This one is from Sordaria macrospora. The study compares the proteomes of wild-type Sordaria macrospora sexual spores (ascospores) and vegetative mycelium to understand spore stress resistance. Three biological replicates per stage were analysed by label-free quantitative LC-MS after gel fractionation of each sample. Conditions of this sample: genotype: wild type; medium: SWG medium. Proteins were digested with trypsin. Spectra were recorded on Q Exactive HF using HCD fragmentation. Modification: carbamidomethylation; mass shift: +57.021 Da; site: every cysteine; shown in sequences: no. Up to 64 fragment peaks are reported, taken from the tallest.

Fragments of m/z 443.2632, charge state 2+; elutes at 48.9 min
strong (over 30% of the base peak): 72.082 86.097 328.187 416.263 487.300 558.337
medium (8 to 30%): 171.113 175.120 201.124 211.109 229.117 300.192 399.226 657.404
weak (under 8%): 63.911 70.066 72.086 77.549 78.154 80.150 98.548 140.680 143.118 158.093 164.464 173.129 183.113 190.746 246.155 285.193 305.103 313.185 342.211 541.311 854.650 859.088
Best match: [Formyl]-SLVAAGLAR (0.90)
PTMs: formylation on the N-terminus | Elemental formula: C38H68N12O12 | Theoretical neutral mass: 884.5080 Da | Error: +4.4 ppm | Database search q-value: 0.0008 | Source protein: S-adenosylmethionine synthase (SMACR_04316, A0A8S8ZY57) | Location: 303-311 | Species: Sordaria macrospora | Neutral mass: 884.512 Da | Order not fixed by the main ion series: S1-L2, G6-L7
Marked peaks: imm V at 72.082; y(6)+ at 558.337; y(5)+ at 487.300; b(3)+ at 328.187; y(4)+ at 416.263; imm L/I at 86.097; b(2)+ at 229.117; y(1)+ at 175.120; a(2)+ at 201.124; b(4)+ at 399.226; a(3)+ at 300.192; b(2)-H2O+ at 211.109; internal VA at 171.113; y(7)+ at 657.404; internal VA-CO at 143.118; internal AAGL at 313.185; y(1)-NH3+ at 158.093; y(2)+ at 246.155; y(3)-NH3+ at 342.211; y(6)-NH3+ at 541.311